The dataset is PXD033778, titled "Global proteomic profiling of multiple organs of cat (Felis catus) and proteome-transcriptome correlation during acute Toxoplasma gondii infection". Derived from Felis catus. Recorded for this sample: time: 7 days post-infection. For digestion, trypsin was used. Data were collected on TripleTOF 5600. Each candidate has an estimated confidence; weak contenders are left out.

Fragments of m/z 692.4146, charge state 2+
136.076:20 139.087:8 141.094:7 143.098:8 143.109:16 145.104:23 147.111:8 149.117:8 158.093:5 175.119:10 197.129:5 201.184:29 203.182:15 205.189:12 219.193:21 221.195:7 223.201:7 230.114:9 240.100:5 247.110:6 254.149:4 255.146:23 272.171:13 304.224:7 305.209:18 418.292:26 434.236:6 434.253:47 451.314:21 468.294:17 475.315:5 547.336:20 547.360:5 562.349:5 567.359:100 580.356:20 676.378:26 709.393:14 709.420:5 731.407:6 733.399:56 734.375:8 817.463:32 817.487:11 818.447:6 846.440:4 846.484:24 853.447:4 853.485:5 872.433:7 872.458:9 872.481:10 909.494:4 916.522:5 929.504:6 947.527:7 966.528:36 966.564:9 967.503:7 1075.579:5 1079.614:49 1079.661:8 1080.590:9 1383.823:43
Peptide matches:
  (itraq8)-IGGGIDVPVPR, firm
Modifications: an iTRAQ 8-plex tag on the N-terminus | Elemental formula: C55[13C]7H106N17[15N]O17 | Mass error: -3.0 ppm | Intensity explained: 34% | Backbone bonds with an ion: 6 of 10 | Protein match: K Homology domain-containing protein (KHSRP, A0ABI8ASL3) | Organism: Felis catus | Neutral mass: 1382.815 Da | Order taken from the database: G3-D6, P8-V9
Ion assignments: 175.12 (y1); 272.17 (y2); 468.29 (y4); 567.36 (y5); 909.49 (y9); 966.53 (y10); 418.29 (b1); 475.32 (b2); 817.46 (b6); 916.52 (b7); 158.09 (y1-NH3); 255.15 (y2-NH3); 1383.82 (parent); 305.21 (tag ion)